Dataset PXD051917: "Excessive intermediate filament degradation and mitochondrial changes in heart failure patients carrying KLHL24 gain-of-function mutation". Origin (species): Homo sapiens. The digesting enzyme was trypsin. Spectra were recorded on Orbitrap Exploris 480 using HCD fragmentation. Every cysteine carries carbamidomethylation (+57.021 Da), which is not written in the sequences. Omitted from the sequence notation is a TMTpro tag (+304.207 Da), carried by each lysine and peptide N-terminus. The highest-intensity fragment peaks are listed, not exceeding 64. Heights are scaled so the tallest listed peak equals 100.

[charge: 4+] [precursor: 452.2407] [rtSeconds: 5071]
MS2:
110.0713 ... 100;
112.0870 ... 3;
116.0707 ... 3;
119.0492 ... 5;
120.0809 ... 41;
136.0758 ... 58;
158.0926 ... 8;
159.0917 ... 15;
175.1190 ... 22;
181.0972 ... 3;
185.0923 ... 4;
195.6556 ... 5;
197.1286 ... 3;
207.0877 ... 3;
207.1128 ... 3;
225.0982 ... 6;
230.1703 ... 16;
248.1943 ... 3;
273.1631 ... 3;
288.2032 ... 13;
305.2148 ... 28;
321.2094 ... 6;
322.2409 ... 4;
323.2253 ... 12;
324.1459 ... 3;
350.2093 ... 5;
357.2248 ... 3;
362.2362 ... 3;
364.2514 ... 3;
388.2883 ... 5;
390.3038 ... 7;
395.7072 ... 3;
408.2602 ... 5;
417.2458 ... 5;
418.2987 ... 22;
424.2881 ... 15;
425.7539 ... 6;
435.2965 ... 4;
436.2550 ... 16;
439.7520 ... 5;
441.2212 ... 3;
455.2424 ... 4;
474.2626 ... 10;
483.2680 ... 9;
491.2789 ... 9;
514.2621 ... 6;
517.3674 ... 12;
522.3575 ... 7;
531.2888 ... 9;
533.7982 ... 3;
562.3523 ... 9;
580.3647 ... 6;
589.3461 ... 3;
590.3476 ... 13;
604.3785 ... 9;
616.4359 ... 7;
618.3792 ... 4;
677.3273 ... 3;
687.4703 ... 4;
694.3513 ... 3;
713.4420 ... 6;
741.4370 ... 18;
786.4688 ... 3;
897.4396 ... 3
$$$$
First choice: IWHHSFYNELR
How sure: secure
Modifications: only the fixed ones | Calculated mass: 1804.9334 Da | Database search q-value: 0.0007 | Observed mass: 1804.934 Da | Order not shown by the fragments: none
Assigned peaks:
110.0713: Imm-H
112.0870: Imm-R-NH3
120.0809: Imm-F
136.0758: Imm-Y
158.0926: y1-NH3
159.0917: Imm-W
175.1190: y1
207.0877: int HS-H2O
225.0982: int HS
288.2032: y2
305.2148: tag ion
324.1459: int WH
390.3038: a1
417.2458: y3
418.2987: b1
439.7520: b4++
474.2626: b5-H2O++
483.2680: b5++
514.2621: y4-NH3
531.2888: y4
604.3785: b2
677.3273: y5-NH3
694.3513: y5
713.4420: a3
741.4370: b3